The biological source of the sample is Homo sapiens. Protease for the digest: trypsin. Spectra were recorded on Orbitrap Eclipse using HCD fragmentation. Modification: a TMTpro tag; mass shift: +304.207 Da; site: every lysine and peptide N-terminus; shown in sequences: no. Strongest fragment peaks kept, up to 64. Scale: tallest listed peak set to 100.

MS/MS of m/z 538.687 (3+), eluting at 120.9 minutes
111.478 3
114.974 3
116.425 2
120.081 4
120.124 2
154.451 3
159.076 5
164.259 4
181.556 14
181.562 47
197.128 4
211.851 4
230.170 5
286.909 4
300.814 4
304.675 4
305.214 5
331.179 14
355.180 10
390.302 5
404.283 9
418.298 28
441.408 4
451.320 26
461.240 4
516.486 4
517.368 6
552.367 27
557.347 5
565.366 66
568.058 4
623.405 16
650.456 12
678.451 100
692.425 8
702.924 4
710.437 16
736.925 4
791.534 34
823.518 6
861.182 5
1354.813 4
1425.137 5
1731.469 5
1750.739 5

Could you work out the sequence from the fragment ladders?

Precursor: m/z 538.687; charge: 3+; neutral mass: 1613.039 Da.

In the y series, reading runs from the C-terminus and begins at water plus a proton (19.018):
y1 451.320: +432.302 = K(+304.21)
y2 552.367: +101.047 = T
y3 623.405: +71.038 = A
y4 710.437: +87.032 = S
y5 823.518: +113.081 = L/I
Beyond the last y ion, up to the whole peptide (MH+): 790.53 = a stretch of undetermined residues

Start at 1.007 (a proton) and follow the b series from the N-terminus:
b1 418.298: +417.291 = L/I with the terminal +304.21
b2 565.366: +147.068 = F
b3 678.451: +113.085 = L/I
b4 791.534: +113.083 = L/I

Peptide match LFLIISATK; calc. mass 1613.041 Da. Caveat: nothing in these steps tells L from I.

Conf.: high
Matched peaks: 451.320 is y1, 552.367 is y2, 623.405 is y3, 710.437 is y4, 823.518 is y5, 418.298 is b1, 565.366 is b2, 678.451 is b3, 791.534 is b4, 692.425 is y4-H2O, 390.302 is a1, 650.456 is a3, 159.076 is int(SA), 120.081 is Imm-F, 305.214 is whole tag